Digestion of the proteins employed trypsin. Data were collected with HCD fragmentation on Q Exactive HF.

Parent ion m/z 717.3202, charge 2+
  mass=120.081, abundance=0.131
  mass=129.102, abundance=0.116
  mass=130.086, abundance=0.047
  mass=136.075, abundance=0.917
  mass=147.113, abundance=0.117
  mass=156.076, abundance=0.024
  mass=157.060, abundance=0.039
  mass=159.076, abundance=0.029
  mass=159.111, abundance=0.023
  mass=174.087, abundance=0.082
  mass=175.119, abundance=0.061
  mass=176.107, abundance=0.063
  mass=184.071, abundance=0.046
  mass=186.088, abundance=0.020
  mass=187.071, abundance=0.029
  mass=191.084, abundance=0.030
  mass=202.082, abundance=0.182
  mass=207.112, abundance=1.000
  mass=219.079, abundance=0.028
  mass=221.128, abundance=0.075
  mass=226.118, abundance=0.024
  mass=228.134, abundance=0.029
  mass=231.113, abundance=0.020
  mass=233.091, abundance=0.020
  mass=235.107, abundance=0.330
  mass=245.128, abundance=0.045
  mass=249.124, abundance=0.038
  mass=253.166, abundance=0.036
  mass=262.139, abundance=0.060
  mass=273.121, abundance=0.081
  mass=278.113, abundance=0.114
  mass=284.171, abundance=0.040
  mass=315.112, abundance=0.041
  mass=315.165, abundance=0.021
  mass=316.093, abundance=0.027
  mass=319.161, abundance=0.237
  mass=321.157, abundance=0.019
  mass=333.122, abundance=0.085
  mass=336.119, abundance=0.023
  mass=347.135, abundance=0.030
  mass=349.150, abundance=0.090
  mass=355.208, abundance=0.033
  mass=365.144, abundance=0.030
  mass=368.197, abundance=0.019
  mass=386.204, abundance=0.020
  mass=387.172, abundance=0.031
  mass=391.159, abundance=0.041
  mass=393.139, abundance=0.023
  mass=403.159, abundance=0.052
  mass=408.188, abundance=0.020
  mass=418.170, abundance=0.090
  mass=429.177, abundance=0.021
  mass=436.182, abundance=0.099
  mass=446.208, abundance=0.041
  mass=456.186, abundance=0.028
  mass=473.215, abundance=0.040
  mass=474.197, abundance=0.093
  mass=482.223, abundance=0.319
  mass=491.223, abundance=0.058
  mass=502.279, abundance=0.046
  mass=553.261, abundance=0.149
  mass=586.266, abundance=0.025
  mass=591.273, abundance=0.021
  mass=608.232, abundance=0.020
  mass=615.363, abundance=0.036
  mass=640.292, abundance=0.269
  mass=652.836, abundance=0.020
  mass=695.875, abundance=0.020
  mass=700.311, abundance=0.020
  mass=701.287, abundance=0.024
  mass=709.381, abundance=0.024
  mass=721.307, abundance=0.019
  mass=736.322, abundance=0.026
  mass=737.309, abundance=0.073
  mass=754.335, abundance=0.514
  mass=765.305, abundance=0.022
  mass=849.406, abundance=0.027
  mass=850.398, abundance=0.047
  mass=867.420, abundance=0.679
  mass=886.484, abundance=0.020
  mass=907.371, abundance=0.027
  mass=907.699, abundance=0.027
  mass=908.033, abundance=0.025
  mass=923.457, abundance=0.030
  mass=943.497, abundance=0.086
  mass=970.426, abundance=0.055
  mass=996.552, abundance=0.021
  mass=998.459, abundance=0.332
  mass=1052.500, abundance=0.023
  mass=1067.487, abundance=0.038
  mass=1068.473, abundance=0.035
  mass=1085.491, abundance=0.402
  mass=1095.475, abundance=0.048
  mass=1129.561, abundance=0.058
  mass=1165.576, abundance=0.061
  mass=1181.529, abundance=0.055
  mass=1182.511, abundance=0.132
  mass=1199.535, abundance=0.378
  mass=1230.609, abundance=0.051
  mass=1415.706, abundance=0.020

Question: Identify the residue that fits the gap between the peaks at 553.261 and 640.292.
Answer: The two peaks differ by 87.031; this matches serine (S), residue mass 87.032.

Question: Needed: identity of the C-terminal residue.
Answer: Lysine [K].

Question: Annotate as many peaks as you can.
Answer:
y1-H2O	129.102
y1-NH3	130.086
Imm-Y	136.075
y1	147.113
SA internal	159.076
NS-CO internal	174.087
NS-H2O internal	184.071
SM-CO internal	191.084
NS internal	202.082
a2	207.112
SM internal	219.079
LN internal	228.134
b2	235.107
y2	262.139
NSA internal	273.121
YN internal	278.113
NSM-H2O internal	315.112
LNS internal	315.165
y3	319.161
a3	321.157
NSM internal	333.122
YGD internal	336.119
YNS-H2O internal	347.135
b3	349.150
YNS internal	365.144
LNSA internal	386.204
a4	408.188
b4-H2O	418.170
b4	436.182
NSML internal	446.208
y4	482.223
y9-NH3 2+	491.223
y5	553.261
y6	640.292
y7-H2O	736.322
y7-NH3	737.309
y7	754.335
y8-H2O	849.406
y8-NH3	850.398
y8	867.420
y9	998.459
y10-H2O	1067.487
y10-NH3	1068.473
y10	1085.491
y11-H2O	1181.529
y11-NH3	1182.511
y11	1199.535

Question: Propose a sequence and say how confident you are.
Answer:
  AYNSMLNSAYGDK: confident, 99%

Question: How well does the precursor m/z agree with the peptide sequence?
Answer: Taking 717.3219 as the calculated m/z, the error equals -2.4 ppm.

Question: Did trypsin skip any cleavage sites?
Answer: Missed sites: 0.

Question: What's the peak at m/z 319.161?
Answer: m/z 319.161 = y3; the last 3 residues (GDK), charge 1+.